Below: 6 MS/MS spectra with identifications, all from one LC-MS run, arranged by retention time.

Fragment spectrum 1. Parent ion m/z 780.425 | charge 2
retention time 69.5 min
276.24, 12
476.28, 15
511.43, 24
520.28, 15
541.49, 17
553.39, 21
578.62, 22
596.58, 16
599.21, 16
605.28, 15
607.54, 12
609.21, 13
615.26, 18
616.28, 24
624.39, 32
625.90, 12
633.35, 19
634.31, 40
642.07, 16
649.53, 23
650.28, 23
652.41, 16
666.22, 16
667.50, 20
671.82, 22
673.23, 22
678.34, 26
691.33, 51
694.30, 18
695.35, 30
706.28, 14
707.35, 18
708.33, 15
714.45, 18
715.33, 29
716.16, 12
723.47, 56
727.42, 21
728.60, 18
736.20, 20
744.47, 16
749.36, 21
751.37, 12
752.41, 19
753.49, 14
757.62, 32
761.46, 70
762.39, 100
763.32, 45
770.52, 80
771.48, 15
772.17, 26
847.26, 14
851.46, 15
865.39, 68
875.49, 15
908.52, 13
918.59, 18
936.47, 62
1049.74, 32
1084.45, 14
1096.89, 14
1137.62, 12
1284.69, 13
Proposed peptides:
1) AVINLLASSGGTAETR (very strong, 99%)
Modifications: none
Bonds covered: 7 of 15
Explained peaks:
276.24, 12 [y2]
476.28, 15 [y4]
511.43, 24 [b5]
520.28, 15 [?]
541.49, 17 [?]
553.39, 21 [?]
578.62, 22 [?]
596.58, 16 [?]
599.21, 16 [?]
605.28, 15 [?]
607.54, 12 [?]
609.21, 13 [?]
615.26, 18 [?]
616.28, 24 [y6-18]
624.39, 32 [b6]
625.90, 12 [?]
633.35, 19 [?]
634.31, 40 [y6]
642.07, 16 [?]
649.53, 23 [?]
650.28, 23 [?]
652.41, 16 [?]
666.22, 16 [?]
667.50, 20 [a7]
671.82, 22 [?]
673.23, 22 [?]
678.34, 26 [b7-17]
691.33, 51 [y7]
694.30, 18 [?]
695.35, 30 [b7 or y14(2+)]
706.28, 14 [?]
707.35, 18 [?]
708.33, 15 [?]
714.45, 18 [?]
715.33, 29 [?]
716.16, 12 [?]
723.47, 56 [?]
727.42, 21 [?]
728.60, 18 [?]
736.20, 20 [?]
744.47, 16 [?]
749.36, 21 [?]
751.37, 12 [?]
752.41, 19 [?]
753.49, 14 [?]
757.62, 32 [?]
761.46, 70 [?]
762.39, 100 [?]
763.32, 45 [?]
770.52, 80 [?]
771.48, 15 [?]
772.17, 26 [?]
847.26, 14 [?]
851.46, 15 [b9-18]
865.39, 68 [y9]
875.49, 15 [?]
908.52, 13 [b10-18]
918.59, 18 [?]
936.47, 62 [y10]
1049.74, 32 [y11]
1084.45, 14 [b12]
1096.89, 14 [?]
1137.62, 12 [b13-18]
1284.69, 13 [b14]

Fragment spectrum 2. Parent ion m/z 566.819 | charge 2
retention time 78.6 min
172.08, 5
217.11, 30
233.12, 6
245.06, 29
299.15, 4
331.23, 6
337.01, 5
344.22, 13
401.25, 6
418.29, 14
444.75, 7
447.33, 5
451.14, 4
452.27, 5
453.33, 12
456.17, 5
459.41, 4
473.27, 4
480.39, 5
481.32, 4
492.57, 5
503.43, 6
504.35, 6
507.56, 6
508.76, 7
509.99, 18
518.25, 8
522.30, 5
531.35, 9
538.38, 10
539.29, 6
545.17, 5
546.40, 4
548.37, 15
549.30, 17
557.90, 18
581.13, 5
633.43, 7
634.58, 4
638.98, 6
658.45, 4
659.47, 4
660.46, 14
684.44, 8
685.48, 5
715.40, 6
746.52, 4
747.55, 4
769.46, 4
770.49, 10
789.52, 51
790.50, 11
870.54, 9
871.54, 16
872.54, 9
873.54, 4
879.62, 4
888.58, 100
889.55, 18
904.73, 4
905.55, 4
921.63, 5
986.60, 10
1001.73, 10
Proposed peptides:
1) MLVEELSALK (very strong, 99%)
Modifications: none
Bonds covered: 9 of 9
Explained peaks:
172.08, 5 [?]
217.11, 30 [a2]
233.12, 6 [?]
245.06, 29 [b2]
299.15, 4 [?]
331.23, 6 [y3]
337.01, 5 [?]
344.22, 13 [b3]
401.25, 6 [y4-17]
418.29, 14 [y4]
444.75, 7 [?]
447.33, 5 [?]
451.14, 4 [?]
452.27, 5 [?]
453.33, 12 [?]
456.17, 5 [?]
459.41, 4 [?]
473.27, 4 [b4]
480.39, 5 [?]
481.32, 4 [?]
492.57, 5 [?]
503.43, 6 [?]
504.35, 6 [?]
507.56, 6 [?]
508.76, 7 [?]
509.99, 18 [?]
518.25, 8 [?]
522.30, 5 [?]
531.35, 9 [y5]
538.38, 10 [?]
539.29, 6 [?]
545.17, 5 [?]
546.40, 4 [?]
548.37, 15 [?]
549.30, 17 [?]
557.90, 18 [p-18(2+)]
581.13, 5 [?]
633.43, 7 [?]
634.58, 4 [?]
638.98, 6 [?]
658.45, 4 [?]
659.47, 4 [?]
660.46, 14 [y6]
684.44, 8 [?]
685.48, 5 [?]
715.40, 6 [b6]
746.52, 4 [?]
747.55, 4 [?]
769.46, 4 [?]
770.49, 10 [?]
789.52, 51 [y7]
790.50, 11 [y7+i]
870.54, 9 [y8-18]
871.54, 16 [y8-17]
872.54, 9 [y8-17+i]
873.54, 4 [b8]
879.62, 4 [?]
888.58, 100 [y8]
889.55, 18 [y8+i]
904.73, 4 [?]
905.55, 4 [?]
921.63, 5 [?]
986.60, 10 [b9]
1001.73, 10 [y9]

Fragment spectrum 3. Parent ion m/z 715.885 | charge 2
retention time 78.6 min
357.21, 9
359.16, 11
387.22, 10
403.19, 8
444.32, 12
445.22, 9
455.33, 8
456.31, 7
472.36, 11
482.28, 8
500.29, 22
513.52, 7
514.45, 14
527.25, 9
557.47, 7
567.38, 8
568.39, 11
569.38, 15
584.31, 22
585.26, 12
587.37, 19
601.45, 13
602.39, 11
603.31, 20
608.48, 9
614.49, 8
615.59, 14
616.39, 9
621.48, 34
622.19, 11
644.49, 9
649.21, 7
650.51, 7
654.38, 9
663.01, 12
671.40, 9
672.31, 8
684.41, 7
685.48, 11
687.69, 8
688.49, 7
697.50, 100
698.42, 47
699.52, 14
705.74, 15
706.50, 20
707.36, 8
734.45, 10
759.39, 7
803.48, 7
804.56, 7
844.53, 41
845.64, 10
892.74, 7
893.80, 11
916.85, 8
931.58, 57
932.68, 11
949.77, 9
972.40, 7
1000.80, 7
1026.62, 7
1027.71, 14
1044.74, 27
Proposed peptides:
1) ATDVLSFPAGDLPK (strong, 90%)
Modifications: none
Bonds covered: 6 of 13
Explained peaks:
357.21, 9 [y3]
359.16, 11 [a4]
387.22, 10 [b4]
403.19, 8 [?]
444.32, 12 [?]
445.22, 9 [?]
455.33, 8 [y4-17]
456.31, 7 [?]
472.36, 11 [y4]
482.28, 8 [b5-18]
500.29, 22 [b5]
513.52, 7 [?]
514.45, 14 [?]
527.25, 9 [?]
557.47, 7 [?]
567.38, 8 [?]
568.39, 11 [?]
569.38, 15 [b6-18]
584.31, 22 [?]
585.26, 12 [?]
587.37, 19 [b6]
601.45, 13 [?]
602.39, 11 [?]
603.31, 20 [?]
608.48, 9 [?]
614.49, 8 [?]
615.59, 14 [?]
616.39, 9 [?]
621.48, 34 [?]
622.19, 11 [?]
644.49, 9 [?]
649.21, 7 [?]
650.51, 7 [?]
654.38, 9 [?]
663.01, 12 [?]
671.40, 9 [?]
672.31, 8 [?]
684.41, 7 [?]
685.48, 11 [?]
687.69, 8 [?]
688.49, 7 [?]
697.50, 100 [y7]
698.42, 47 [y7+i]
699.52, 14 [?]
705.74, 15 [?]
706.50, 20 [?]
707.36, 8 [?]
734.45, 10 [b7]
759.39, 7 [?]
803.48, 7 [a8]
804.56, 7 [?]
844.53, 41 [y8]
845.64, 10 [y8+i]
892.74, 7 [?]
893.80, 11 [?]
916.85, 8 [?]
931.58, 57 [y9]
932.68, 11 [y9+i]
949.77, 9 [?]
972.40, 7 [?]
1000.80, 7 [?]
1026.62, 7 [y10-18]
1027.71, 14 [?]
1044.74, 27 [y10]

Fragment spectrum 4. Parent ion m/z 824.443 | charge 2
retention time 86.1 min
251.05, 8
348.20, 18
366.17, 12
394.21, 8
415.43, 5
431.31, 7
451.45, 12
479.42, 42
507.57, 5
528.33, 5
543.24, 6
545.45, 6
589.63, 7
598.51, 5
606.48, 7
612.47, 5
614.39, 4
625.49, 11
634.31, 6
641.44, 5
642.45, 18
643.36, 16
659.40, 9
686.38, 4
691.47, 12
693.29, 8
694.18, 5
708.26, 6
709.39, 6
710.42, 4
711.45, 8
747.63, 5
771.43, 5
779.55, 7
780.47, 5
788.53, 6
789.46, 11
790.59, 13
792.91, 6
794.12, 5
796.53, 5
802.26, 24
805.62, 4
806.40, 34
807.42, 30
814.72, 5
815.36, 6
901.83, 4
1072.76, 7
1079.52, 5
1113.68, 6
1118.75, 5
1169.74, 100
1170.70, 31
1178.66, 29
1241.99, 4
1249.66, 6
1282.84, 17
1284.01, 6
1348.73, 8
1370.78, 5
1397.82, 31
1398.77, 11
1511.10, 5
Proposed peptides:
1) HLDLPPEVLVQEMK (very strong, 99%)
Modifications: none
Bonds covered: 9 of 13
Explained peaks:
251.05, 8 [b2]
348.20, 18 [b3-18]
366.17, 12 [b3]
394.21, 8 [?]
415.43, 5 [?]
431.31, 7 [?]
451.45, 12 [a4 or b8(2+)]
479.42, 42 [b4]
507.57, 5 [?]
528.33, 5 [?]
543.24, 6 [?]
545.45, 6 [?]
589.63, 7 [?]
598.51, 5 [?]
606.48, 7 [?]
612.47, 5 [?]
614.39, 4 [?]
625.49, 11 [?]
634.31, 6 [y5]
641.44, 5 [?]
642.45, 18 [?]
643.36, 16 [?]
659.40, 9 [?]
686.38, 4 [?]
691.47, 12 [?]
693.29, 8 [?]
694.18, 5 [?]
708.26, 6 [?]
709.39, 6 [?]
710.42, 4 [?]
711.45, 8 [?]
747.63, 5 [y6]
771.43, 5 [?]
779.55, 7 [?]
780.47, 5 [?]
788.53, 6 [?]
789.46, 11 [?]
790.59, 13 [?]
792.91, 6 [?]
794.12, 5 [?]
796.53, 5 [?]
802.26, 24 [b7]
805.62, 4 [?]
806.40, 34 [?]
807.42, 30 [?]
814.72, 5 [?]
815.36, 6 [?]
901.83, 4 [?]
1072.76, 7 [y9]
1079.52, 5 [?]
1113.68, 6 [b10]
1118.75, 5 [?]
1169.74, 100 [y10]
1170.70, 31 [y10+i]
1178.66, 29 [?]
1241.99, 4 [?]
1249.66, 6 [?]
1282.84, 17 [y11]
1284.01, 6 [y11+i]
1348.73, 8 [?]
1370.78, 5 [b12]
1397.82, 31 [y12]
1398.77, 11 [y12+i]
1511.10, 5 [?]

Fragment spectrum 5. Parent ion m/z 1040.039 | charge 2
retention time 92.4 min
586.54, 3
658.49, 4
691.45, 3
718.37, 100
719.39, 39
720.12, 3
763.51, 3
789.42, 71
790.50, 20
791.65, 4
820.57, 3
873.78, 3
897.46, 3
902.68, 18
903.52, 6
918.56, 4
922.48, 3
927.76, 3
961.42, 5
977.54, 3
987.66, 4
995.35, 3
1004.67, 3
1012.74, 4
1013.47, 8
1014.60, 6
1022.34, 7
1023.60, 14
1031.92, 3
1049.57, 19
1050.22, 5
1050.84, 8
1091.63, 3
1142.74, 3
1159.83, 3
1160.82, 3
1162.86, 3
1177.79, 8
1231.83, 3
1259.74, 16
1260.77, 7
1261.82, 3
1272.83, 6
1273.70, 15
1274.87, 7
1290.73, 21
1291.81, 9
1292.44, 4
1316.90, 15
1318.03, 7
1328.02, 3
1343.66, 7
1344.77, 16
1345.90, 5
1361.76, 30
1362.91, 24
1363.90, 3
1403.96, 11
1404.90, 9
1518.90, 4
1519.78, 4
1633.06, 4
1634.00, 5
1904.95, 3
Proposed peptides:
1) GYLLNDSGPIFLAPNANFR (very strong, 99%)
Modifications: none
Bonds covered: 9 of 18
Explained peaks:
586.54, 3 [?]
658.49, 4 [b6-18]
691.45, 3 [?]
718.37, 100 [y6]
719.39, 39 [y6+i]
720.12, 3 [?]
763.51, 3 [b7]
789.42, 71 [y7]
790.50, 20 [y7+i]
791.65, 4 [?]
820.57, 3 [b8]
873.78, 3 [?]
897.46, 3 [?]
902.68, 18 [y8]
903.52, 6 [y8+i]
918.56, 4 [?]
922.48, 3 [?]
927.76, 3 [?]
961.42, 5 [?]
977.54, 3 [?]
987.66, 4 [?]
995.35, 3 [?]
1004.67, 3 [?]
1012.74, 4 [?]
1013.47, 8 [b10-17]
1014.60, 6 [b10-17+i]
1022.34, 7 [?]
1023.60, 14 [?]
1031.92, 3 [?]
1049.57, 19 [y9]
1050.22, 5 [?]
1050.84, 8 [?]
1091.63, 3 [?]
1142.74, 3 [?]
1159.83, 3 [?]
1160.82, 3 [?]
1162.86, 3 [?]
1177.79, 8 [?]
1231.83, 3 [?]
1259.74, 16 [y11]
1260.77, 7 [y11+i]
1261.82, 3 [?]
1272.83, 6 [b12-18]
1273.70, 15 [b12-17]
1274.87, 7 [b12-17+i]
1290.73, 21 [b12]
1291.81, 9 [b12+i]
1292.44, 4 [?]
1316.90, 15 [y12]
1318.03, 7 [y12+i]
1328.02, 3 [?]
1343.66, 7 [b13-18]
1344.77, 16 [b13-17]
1345.90, 5 [b13-17+i]
1361.76, 30 [b13]
1362.91, 24 [b13+i]
1363.90, 3 [?]
1403.96, 11 [y13]
1404.90, 9 [y13+i]
1518.90, 4 [y14]
1519.78, 4 [y14+i]
1633.06, 4 [?]
1634.00, 5 [?]
1904.95, 3 [b18]

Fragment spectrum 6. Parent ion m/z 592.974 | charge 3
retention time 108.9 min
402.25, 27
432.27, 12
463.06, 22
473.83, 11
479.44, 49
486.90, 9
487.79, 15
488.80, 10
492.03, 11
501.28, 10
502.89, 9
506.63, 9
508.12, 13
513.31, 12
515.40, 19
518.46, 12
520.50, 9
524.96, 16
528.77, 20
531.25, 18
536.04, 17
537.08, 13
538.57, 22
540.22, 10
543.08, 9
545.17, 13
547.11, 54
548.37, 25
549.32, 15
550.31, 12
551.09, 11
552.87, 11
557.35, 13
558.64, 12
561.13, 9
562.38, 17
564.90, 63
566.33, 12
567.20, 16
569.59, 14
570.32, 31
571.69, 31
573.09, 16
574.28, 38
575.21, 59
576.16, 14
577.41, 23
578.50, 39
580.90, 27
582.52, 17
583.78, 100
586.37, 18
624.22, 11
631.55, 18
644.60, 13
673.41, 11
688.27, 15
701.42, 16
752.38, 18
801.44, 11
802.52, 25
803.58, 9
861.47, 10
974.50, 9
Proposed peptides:
1) NASEEVANAAPAHLVAGR (strong, 90%)
Modifications: none
Bonds covered: 5 of 17
Explained peaks:
402.25, 27 [y4 or b4]
432.27, 12 [?]
463.06, 22 [?]
473.83, 11 [?]
479.44, 49 [b10(2+)]
486.90, 9 [?]
487.79, 15 [?]
488.80, 10 [?]
492.03, 11 [?]
501.28, 10 [?]
502.89, 9 [?]
506.63, 9 [?]
508.12, 13 [?]
513.31, 12 [?]
515.40, 19 [y5]
518.46, 12 [?]
520.50, 9 [?]
524.96, 16 [?]
528.77, 20 [?]
531.25, 18 [b5]
536.04, 17 [?]
537.08, 13 [?]
538.57, 22 [?]
540.22, 10 [?]
543.08, 9 [?]
545.17, 13 [?]
547.11, 54 [?]
548.37, 25 [?]
549.32, 15 [?]
550.31, 12 [?]
551.09, 11 [?]
552.87, 11 [?]
557.35, 13 [?]
558.64, 12 [?]
561.13, 9 [?]
562.38, 17 [?]
564.90, 63 [?]
566.33, 12 [?]
567.20, 16 [?]
569.59, 14 [?]
570.32, 31 [?]
571.69, 31 [?]
573.09, 16 [?]
574.28, 38 [y12(2+)]
575.21, 59 [?]
576.16, 14 [?]
577.41, 23 [?]
578.50, 39 [?]
580.90, 27 [?]
582.52, 17 [?]
583.78, 100 [?]
586.37, 18 [?]
624.22, 11 [y13(2+)]
631.55, 18 [?]
644.60, 13 [?]
673.41, 11 [?]
688.27, 15 [?]
701.42, 16 [b7]
752.38, 18 [?]
801.44, 11 [?]
802.52, 25 [?]
803.58, 9 [?]
861.47, 10 [?]
974.50, 9 [?]

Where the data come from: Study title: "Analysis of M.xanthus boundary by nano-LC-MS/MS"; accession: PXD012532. Sampled organism(s): Myxococcus xanthus DK 1622. Sample conditions: strain: DK1622; material: colony cells from interaction zone; medium: CTT agar (1.5%); pairing: wild type with wild type (non-boundary); genotype: wild type. The protease used was trypsin. Acquisition: CID on LTQ Orbitrap Velos. MS2 resolution: low (0.5 m/z tolerance).